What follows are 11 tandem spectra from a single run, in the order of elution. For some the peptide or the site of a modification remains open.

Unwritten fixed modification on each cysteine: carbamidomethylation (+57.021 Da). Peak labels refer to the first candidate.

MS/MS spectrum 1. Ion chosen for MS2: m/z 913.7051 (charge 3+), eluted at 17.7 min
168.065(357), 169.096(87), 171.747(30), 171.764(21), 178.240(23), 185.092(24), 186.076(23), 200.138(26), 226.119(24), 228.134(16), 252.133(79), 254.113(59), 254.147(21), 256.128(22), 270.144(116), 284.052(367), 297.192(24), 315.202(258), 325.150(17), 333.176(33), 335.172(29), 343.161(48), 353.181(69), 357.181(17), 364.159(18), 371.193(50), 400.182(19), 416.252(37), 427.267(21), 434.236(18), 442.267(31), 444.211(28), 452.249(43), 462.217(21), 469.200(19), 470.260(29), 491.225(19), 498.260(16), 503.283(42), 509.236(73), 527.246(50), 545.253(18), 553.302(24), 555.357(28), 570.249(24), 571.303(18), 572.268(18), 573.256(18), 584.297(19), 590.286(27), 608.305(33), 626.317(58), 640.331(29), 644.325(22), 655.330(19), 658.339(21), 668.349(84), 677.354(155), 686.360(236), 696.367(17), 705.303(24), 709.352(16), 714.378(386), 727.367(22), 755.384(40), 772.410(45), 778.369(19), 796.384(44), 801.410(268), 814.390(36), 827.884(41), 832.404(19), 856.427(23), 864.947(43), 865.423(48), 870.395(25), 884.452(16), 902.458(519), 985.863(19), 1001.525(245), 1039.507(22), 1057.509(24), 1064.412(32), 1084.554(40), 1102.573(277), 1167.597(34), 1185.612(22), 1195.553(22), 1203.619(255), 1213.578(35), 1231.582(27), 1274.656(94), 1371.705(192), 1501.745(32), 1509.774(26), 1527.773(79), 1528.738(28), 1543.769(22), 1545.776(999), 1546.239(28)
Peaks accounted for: y3 at 333.18 | y4 at 462.22 | y5 at 590.29 | y6 at 705.30 | y9 at 1064.41 | b4 at 427.27 | b5 at 555.36 | y4-H2O at 444.21 | y5-H2O at 572.27 | y5-NH3 at 573.26 | b2-NH3 at 226.12
Proposed sequence: KNLAKPGVTSTS[Phospho]DS[Phospho]EDEDDQEGEK (outside chance); else KNLAKPGVTS[Phospho]TSDS[Phospho]EDEDDQEGEK (outside chance); else KNLAKPGVT[Phospho]STSDS[Phospho]EDEDDQEGEK (outside chance); else KNLAKPGVTS[Phospho]TS[Phospho]DSEDEDDQEGEK (outside chance)
Neutral mass: 2738.093 Da

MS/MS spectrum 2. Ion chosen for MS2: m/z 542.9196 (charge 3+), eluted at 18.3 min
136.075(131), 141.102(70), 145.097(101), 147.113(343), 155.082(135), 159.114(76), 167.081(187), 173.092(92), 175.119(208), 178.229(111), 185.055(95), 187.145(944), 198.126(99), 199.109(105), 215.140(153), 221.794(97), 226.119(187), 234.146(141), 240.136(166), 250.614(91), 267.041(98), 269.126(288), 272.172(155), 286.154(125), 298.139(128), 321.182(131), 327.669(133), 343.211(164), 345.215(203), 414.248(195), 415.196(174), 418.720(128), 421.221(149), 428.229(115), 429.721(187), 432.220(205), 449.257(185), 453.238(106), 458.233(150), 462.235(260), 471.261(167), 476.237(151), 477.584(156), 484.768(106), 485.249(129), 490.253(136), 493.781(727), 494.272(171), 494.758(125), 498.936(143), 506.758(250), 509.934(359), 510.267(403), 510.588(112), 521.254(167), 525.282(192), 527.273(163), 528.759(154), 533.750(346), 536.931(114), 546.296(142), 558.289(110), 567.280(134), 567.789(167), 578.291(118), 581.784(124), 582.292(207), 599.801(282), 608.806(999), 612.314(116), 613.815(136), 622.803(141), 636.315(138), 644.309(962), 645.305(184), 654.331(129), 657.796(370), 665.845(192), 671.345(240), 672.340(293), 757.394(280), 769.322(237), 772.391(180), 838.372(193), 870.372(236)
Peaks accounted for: y1 at 147.11 | y3 at 345.22 | y7 at 769.32 | y8 at 870.37 | b4 at 428.23 | b6 at 644.31 | b7 at 757.39 | b8++ at 429.72 | y5-H3PO4 at 471.26 | y7-H3PO4 at 671.35 | y8-H3PO4 at 772.39 | b10-NH3++ at 521.25 | parent-H3PO4+++ at 510.27
Proposed sequence: RSPSTDITAEGS[Phospho]PTK (probable); else RSPSTDITAEGSPT[Phospho]K (outside chance)
Backbone bonds with an ion: 6 of 14; Protein: Potassium voltage-gated channel subfamily KQT member 5 (Kcnq5, Q9JK45); Neutral mass: 1625.737 Da; Residues whose order the peaks leave open: R1-S4, T5-D6, A9-S12, P13-T14

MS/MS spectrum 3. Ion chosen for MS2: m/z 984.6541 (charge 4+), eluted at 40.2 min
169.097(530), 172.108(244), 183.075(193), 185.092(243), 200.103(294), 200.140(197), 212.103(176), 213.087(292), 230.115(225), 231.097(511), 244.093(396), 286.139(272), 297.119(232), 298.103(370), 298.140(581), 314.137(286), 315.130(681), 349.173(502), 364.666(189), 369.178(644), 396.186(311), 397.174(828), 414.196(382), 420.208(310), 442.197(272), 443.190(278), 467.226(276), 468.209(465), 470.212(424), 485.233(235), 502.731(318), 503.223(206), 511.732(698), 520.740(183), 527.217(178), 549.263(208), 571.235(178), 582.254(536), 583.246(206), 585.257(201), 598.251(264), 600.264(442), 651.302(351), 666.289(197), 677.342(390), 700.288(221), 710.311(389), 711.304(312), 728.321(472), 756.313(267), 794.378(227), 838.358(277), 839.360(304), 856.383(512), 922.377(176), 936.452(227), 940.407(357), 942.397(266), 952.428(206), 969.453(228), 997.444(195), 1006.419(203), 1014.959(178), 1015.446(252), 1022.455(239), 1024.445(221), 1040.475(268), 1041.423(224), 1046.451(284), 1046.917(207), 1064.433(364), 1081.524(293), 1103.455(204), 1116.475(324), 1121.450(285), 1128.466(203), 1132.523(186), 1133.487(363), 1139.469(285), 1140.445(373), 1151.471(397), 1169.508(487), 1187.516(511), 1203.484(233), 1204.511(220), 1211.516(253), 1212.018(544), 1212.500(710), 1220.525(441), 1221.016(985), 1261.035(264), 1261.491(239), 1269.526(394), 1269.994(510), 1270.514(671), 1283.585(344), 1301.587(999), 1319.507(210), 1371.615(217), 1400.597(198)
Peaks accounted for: y3 at 349.17 | y4 at 420.21 | y6 at 677.34 | y12++ at 700.29 | y22++ at 1269.99 | b2 at 200.10 | b3 at 315.13 | b4 at 414.20 | b5 at 485.23 | b6 at 600.26 | b7 at 728.32 | b8 at 856.38 | b11 at 1187.52 | y9-H2O at 1046.45 | y10-H3PO4 at 1133.49 | y11-H3PO4 at 1204.51 | y12-H3PO4 at 1301.59 | y12-H3PO4++ at 651.30 | y23-H3PO4++ at 1269.53 | b2-NH3 at 183.08 | b3-H2O at 297.12 | b3-NH3 at 298.10 | b4-H2O at 396.19 | b4-NH3 at 397.17 | b5-H2O at 467.23 | b5-NH3 at 468.21 | b6-H2O at 582.25 | b6-NH3 at 583.25 | b7-H2O at 710.31 | b7-NH3 at 711.30 | b8-H2O at 838.36 | b8-NH3 at 839.36 | b9-NH3 at 940.41 | b10-H2O at 1040.48 | b11-H2O at 1169.51 | b12-NH3 at 1283.59 | a2 at 172.11 | int PA at 169.10 | int AK at 200.14 | int QT-H2O at 212.10 | int TE-H2O at 213.09 | int QT at 230.12 | int TE at 231.10 | int DQ at 244.09 | int ADV at 286.14 | int PAE at 298.14 | int ADQQ at 443.19 | int PAENGE at 598.25
Proposed sequence: QADVADQQTTELPAENGETENQS[Phospho]PAS[Phospho]EEEKEAKSD (favoured); else QADVADQQTTELPAENGET[Phospho]ENQSPAS[Phospho]EEEKEAKSD (outside chance)
Protein: Non-histone chromosomal protein HMG-14 (Hmgn1, P18608); Neutral mass: 3934.587 Da

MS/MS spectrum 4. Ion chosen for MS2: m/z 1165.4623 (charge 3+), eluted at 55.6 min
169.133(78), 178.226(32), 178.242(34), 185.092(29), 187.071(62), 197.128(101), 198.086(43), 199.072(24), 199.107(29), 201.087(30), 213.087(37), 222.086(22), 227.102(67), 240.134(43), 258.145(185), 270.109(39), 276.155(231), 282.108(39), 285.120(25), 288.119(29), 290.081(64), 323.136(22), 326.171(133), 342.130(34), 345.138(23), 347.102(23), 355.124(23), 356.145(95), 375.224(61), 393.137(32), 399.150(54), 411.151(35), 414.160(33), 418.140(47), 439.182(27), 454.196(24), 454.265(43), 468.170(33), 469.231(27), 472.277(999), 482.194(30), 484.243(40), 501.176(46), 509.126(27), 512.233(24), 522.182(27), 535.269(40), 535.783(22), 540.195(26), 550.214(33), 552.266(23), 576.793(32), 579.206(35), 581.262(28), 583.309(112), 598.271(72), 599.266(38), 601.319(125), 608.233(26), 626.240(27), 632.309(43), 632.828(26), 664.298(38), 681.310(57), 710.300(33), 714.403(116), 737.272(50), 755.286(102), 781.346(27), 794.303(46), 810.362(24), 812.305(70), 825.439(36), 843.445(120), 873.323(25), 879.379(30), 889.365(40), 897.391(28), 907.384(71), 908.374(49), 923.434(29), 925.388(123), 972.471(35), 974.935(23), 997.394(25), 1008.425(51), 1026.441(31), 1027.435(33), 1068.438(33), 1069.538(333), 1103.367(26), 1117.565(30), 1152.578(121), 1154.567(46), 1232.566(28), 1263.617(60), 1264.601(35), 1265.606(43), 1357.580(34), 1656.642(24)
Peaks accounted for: y2 at 276.16 | y3 at 375.22 | y4 at 472.28 | y5 at 601.32 | y6 at 714.40 | y7 at 843.45 | y9 at 1069.54 | y9++ at 535.27 | b4 at 345.14 | y2-H2O at 258.15 | y4-H2O at 454.27 | y5-H2O at 583.31 | y7-H2O at 825.44 | y10-H3PO4 at 1152.58 | y10-H3PO4++ at 576.79 | b3-H2O at 198.09 | b5-H3PO4 at 414.16 | b7-H3PO4 at 626.24 | b8-H3PO4 at 755.29 | b9-H3PO4 at 812.31 | b10-H3PO4 at 925.39 | b11-H3PO4 at 1026.44 | b14-H3PO4 at 1357.58 | int PV-CO at 169.13 | int PD-CO at 185.09 | int EG at 187.07 | int PV at 197.13 | int PE-CO at 199.11 | int AE at 201.09 | int PD at 213.09 | int PE at 227.10 | int SAE-H2O at 270.11 | int SAE at 288.12 | int EC at 290.08 | int EPV at 326.17 | int PDE at 342.13 | int GEC at 347.10 | int PEE at 356.15 | int PDEG at 399.15 | int CEQ at 418.14 | int PEEL at 469.23 | int ES[Phospho]PD at 509.13 | int PDEGI at 512.23 | int PEELE at 598.27 | b11-H3PO4 iso1 at 1027.44
Proposed sequence: GSAES[Phospho]PDEGITTTEGEGECEQT[Phospho]PEELEPVEK (probable)
Backbone bonds with an ion: 8 of 30; Protein: Microtubule-associated protein 1B (Map1b, P14873); Neutral mass: 3493.365 Da; Residues whose order the peaks leave open: G1-E4, S5-T22, P23-E24, E30-K31

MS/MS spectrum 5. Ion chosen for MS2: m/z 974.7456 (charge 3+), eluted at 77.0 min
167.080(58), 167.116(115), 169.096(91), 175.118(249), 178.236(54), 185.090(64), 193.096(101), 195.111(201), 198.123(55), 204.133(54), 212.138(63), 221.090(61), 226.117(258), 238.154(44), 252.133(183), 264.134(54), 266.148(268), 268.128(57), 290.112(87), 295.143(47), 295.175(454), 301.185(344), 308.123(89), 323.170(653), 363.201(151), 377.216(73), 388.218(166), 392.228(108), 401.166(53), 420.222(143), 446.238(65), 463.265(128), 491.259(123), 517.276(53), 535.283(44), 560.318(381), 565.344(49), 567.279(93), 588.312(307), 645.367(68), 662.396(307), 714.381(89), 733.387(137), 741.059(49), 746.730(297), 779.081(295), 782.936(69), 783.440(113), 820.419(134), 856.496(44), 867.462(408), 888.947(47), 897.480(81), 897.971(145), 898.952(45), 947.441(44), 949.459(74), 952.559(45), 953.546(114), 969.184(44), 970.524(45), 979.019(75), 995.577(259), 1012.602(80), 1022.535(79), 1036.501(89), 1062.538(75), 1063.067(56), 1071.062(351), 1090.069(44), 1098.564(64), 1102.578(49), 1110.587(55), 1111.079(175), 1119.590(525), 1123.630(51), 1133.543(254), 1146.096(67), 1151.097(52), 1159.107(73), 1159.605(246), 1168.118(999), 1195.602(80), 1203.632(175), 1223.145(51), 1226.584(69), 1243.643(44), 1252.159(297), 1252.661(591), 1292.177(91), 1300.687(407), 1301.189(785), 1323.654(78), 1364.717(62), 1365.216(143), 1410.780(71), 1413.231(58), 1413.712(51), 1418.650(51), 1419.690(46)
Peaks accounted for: y2 at 204.13 | y3 at 301.19 | y4 at 388.22 | y5 at 535.28 | y7 at 733.39 | y8 at 820.42 | y9 at 949.46 | y10 at 1036.50 | y11 at 1133.54 | y11++ at 567.28 | b2 at 221.09 | b3 at 308.12 | y5-H2O at 517.28 | b3-H2O at 290.11 | a2 at 193.10
Proposed sequence: GYSYFTGSS[Phospho]PPLS[Phospho]PSTPSESPTFSPGK (outside chance); else GYSYFT[Phospho]GSS[Phospho]PPLSPSTPSESPTFSPGK (outside chance); else GYSYFTGSSPPLS[Phospho]PST[Phospho]PSESPTFSPGK (outside chance); else GYSYFTGSSPPLS[Phospho]PS[Phospho]TPSESPTFSPGK (outside chance)
Neutral mass: 2921.215 Da

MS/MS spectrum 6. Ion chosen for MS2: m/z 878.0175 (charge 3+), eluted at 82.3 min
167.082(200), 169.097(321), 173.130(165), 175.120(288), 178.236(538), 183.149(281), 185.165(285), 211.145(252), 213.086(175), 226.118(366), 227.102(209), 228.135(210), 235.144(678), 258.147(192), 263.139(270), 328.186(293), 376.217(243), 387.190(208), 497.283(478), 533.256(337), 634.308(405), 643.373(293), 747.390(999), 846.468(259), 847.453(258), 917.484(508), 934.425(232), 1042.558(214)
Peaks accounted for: y5 at 533.26 | y6 at 634.31 | y7 at 747.39 | y8 at 846.47 | y9 at 917.48 | b2 at 263.14 | y2-H2O at 258.15 | y3-H2O at 387.19 | a2 at 235.14 | int PE at 227.10
Proposed sequence: YVEDTDGS[Phospho]S[Phospho]PEDLM[Oxidation]AVLTGAEEK (uncertain); else YVEDT[Phospho]DGSS[Phospho]PEDLM[Oxidation]AVLTGAEEK (outside chance); else YVEDT[Phospho]DGS[Phospho]SPEDLM[Oxidation]AVLTGAEEK (outside chance)
Protein: Reticulon-3 (Rtn3, Q9ES97); Neutral mass: 2631.031 Da

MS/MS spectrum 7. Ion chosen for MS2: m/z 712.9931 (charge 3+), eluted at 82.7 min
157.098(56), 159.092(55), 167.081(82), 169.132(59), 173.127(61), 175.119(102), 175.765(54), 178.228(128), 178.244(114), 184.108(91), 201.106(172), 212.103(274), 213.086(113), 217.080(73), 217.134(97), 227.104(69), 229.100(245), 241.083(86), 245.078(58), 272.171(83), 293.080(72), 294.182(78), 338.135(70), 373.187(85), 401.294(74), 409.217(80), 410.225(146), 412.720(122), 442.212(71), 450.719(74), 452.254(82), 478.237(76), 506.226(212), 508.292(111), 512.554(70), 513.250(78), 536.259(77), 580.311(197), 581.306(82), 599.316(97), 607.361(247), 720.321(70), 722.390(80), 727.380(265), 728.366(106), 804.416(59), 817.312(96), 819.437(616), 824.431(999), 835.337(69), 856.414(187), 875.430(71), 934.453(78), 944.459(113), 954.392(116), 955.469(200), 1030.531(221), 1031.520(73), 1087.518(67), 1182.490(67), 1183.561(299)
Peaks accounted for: y2 at 294.18 | y4 at 452.25 | y6 at 580.31 | y7 at 727.38 | y8 at 824.43 | y8++ at 412.72 | y9 at 955.47 | y9++ at 478.24 | y11 at 1183.56 | b9 at 954.39 | b11 at 1182.49 | b7-H3PO4 at 599.32 | b9-H3PO4 at 856.41 | int PFGA at 373.19
Proposed sequence: S[Phospho]KSGSGLQEPMMPFGASAFK (uncertain); else SKSGS[Phospho]GLQEPMMPFGASAFK (outside chance); else SKS[Phospho]GSGLQEPMMPFGASAFK (outside chance)
Protein: Serine/threonine-protein kinase PAK 5 (Pak5, Q8C015); Neutral mass: 2135.957 Da

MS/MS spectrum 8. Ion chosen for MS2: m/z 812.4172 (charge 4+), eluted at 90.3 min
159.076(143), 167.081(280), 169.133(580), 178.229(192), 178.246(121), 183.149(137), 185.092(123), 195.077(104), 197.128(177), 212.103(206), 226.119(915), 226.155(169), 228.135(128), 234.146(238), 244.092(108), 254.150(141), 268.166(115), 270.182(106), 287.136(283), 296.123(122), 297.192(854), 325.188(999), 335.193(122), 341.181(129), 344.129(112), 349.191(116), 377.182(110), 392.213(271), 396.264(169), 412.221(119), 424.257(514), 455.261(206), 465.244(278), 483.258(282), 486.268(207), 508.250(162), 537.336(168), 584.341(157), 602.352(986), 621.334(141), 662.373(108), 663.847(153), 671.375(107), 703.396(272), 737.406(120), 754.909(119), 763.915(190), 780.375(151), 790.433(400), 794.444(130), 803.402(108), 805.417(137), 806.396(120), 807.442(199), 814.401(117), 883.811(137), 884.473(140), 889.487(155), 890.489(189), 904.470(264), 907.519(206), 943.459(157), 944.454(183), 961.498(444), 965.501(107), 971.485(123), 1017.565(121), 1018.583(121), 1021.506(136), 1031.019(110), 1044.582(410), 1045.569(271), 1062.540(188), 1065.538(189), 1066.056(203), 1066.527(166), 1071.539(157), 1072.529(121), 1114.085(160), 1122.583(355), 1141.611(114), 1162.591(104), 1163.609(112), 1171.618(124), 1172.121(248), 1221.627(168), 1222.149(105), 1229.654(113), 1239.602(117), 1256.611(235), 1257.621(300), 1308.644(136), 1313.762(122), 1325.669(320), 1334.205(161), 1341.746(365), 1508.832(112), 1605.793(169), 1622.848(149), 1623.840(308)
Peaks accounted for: y2 at 234.15 | y3 at 335.19 | y4 at 392.21 | y6 at 602.35 | y7 at 703.40 | y8 at 790.43 | y9 at 904.47 | y10 at 961.50 | y11 at 1062.54 | b2 at 159.08 | b4 at 287.14 | b6 at 483.26 | b10 at 807.44 | b17++ at 763.92 | y6-H2O at 584.34 | y14-H3PO4 at 1325.67 | y17-H3PO4 at 1622.85 | y20-H3PO4++ at 965.50 | y22-H3PO4++ at 1065.54 | y24-H3PO4++ at 1171.62 | b3-H2O at 212.10 | b6-H2O at 465.24 | b17-H2O at 1508.83 | b17-H2O++ at 754.91 | a6 at 455.26 | int AGP at 226.12 | int GAV at 228.14 | int GPV at 254.15 | int PLG at 268.17 | int AVV at 270.18 | int AGPV at 325.19 | int PGAVV at 424.26 | y24-H3PO4++ iso1 at 1172.12
Proposed sequence: ASAGPVPGAVVIAEGLHPSLPS[Phospho]PTGNSTPLGTSK (probable); else ASAGPVPGAVVIAEGLHPS[Phospho]LPSPTGNSTPLGTSK (outside chance)
Backbone bonds with an ion: 14 of 33; Protein: TBC1 domain family member 10B (Tbc1d10b, Q8BHL3); Neutral mass: 3245.640 Da; Residues whose order the peaks leave open: A1-S2, A3-G4, P5-V6, P7-V10, V11-H17, P18-P23, P29-L30, S33-K34

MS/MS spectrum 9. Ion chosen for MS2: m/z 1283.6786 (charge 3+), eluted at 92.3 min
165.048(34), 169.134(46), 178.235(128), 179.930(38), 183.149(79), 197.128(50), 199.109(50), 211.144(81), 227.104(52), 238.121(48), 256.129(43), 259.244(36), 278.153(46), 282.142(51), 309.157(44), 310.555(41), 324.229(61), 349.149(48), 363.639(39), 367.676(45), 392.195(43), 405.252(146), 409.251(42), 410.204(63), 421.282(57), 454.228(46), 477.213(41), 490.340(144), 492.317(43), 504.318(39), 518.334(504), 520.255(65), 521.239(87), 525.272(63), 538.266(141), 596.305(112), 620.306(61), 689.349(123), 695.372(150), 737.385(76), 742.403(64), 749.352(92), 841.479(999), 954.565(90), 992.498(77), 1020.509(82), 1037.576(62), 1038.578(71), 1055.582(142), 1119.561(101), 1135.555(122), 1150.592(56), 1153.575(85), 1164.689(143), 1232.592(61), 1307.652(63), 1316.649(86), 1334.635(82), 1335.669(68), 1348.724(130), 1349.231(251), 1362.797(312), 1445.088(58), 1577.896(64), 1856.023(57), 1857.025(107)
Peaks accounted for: y9 at 841.48 | y10 at 954.57 | y12 at 1164.69 | y14 at 1362.80 | y17 at 1577.90 | y29++ at 1348.72 | b3 at 256.13 | b11 at 1153.58 | b3-H2O at 238.12 | b4-H2O at 309.16 | b5-H3PO4 at 410.20 | b6-H3PO4 at 538.27 | b11-H3PO4 at 1055.58 | b11-H2O at 1135.56 | b12-H2O at 1232.59 | int PLL at 324.23 | int PPPL at 405.25 | int PPLL at 421.28 | int PPSAT at 454.23 | int PPPLL at 518.33 | y29++ iso1 at 1349.23
Proposed sequence: ASPAT[Phospho]QPPPLLPPSTPGPDATVVGSAPTPLLPPSATAAVK (outside chance); else AS[Phospho]PATQPPPLLPPSTPGPDATVVGSAPTPLLPPSATAAVK (outside chance)
Neutral mass: 3848.014 Da

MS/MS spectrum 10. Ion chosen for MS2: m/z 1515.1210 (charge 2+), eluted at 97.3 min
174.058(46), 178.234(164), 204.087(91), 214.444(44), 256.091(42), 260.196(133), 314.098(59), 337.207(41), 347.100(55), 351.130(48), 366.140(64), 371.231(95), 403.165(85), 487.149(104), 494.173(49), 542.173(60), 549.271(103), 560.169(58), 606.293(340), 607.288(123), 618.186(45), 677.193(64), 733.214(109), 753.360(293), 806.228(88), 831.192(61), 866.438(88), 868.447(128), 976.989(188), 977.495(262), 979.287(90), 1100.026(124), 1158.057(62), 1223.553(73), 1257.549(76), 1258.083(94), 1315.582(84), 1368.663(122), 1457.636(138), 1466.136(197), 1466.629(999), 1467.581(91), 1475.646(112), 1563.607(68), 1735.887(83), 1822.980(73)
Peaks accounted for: y2 at 260.20 | y4 at 549.27 | y5 at 606.29 | y6 at 753.36 | y7 at 866.44 | y11 at 1368.66 | y16++ at 976.99 | y18++ at 1100.03 | b1 at 174.06 | b6 at 831.19 | y3-H2O at 371.23 | b4-H3PO4 at 487.15 | b5-H3PO4 at 618.19 | b6-H3PO4 at 733.21 | b8-H3PO4 at 979.29 | b13-H3PO4 at 1563.61 | parent-H3PO4++ at 1466.14 | int GCE at 347.10 | int CEL at 403.17 | int FGCE at 494.17 | y16++ iso1 at 977.50
Proposed sequence: [Acetyl]-MEDS[Phospho]MDMDMSPLRPQNYLFGCELK (secure)
Backbone bonds with an ion: 9 of 23; Protein: Nucleophosmin (Npm1, Q61937); Neutral mass: 3028.227 Da; Residues whose order the peaks leave open: E2-D6, M7-D8, M9-R13, P14-Y17, C21-E22, L23-K24

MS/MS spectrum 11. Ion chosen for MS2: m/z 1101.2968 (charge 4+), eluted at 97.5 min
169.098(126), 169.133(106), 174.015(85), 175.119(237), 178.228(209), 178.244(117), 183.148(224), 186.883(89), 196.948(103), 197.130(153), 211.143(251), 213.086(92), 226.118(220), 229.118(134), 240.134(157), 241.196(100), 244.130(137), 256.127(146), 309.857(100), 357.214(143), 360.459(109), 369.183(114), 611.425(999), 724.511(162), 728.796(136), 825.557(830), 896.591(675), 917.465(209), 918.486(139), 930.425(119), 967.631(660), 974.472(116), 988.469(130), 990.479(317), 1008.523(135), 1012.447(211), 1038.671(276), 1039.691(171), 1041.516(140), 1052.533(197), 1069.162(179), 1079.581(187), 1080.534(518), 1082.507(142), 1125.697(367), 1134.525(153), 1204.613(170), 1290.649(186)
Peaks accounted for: y1 at 175.12 | y5 at 611.43 | y6 at 724.51 | y7 at 825.56 | y8 at 896.59 | y9 at 967.63 | y10 at 1038.67 | y11 at 1125.70 | b3 at 357.21 | b9 at 917.47 | b10 at 1080.53 | b27+++ at 1012.45 | b20-NH3++ at 1134.53 | int PL-CO at 183.15 | int PL at 211.14 | int KD at 244.13
Proposed sequence: LKDVGGEAFYPLLEDDQS[Phospho]NLPHSNSNNELSAAATLPLIIR (outside chance); else LKDVGGEAFYPLLEDDQSNLPHSNS[Phospho]NNELSAAATLPLIIR (outside chance); else LKDVGGEAFYPLLEDDQSNLPHS[Phospho]NSNNELSAAATLPLIIR (outside chance)
Protein: TBC domain-containing protein kinase-like protein (Tbck, Q8BM85); Neutral mass: 4401.158 Da

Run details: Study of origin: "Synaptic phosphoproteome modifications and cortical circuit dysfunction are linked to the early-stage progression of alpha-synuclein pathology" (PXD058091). The sample was sourced from Mus musculus. The enzyme used for digestion was trypsin. Mass spectrometer: Orbitrap Fusion Lumos. Fragmentation method: HCD.